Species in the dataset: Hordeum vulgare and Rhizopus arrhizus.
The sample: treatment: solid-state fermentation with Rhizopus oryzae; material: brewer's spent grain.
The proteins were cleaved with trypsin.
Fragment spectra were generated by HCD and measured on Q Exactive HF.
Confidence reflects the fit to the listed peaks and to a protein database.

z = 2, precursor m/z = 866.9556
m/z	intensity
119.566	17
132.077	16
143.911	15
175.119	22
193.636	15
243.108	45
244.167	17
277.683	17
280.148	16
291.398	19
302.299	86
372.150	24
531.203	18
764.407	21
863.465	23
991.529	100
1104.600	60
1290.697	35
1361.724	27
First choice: NQEASVIGAVAGAQYVR, probability 99%
PTMs: none; Formula: C74H121N23O25; Theoretical neutral mass: 1731.8904 Da; Observed mass: 1731.897 Da; Order taken from the database: N1-Q2, S5-V6, G8-A9, A11-V16
Fragment annotation:
175.119: y1
764.407: y7
863.465: y8
991.529: y10
1104.600: y11
1290.697: y13
243.108: b2
372.150: b3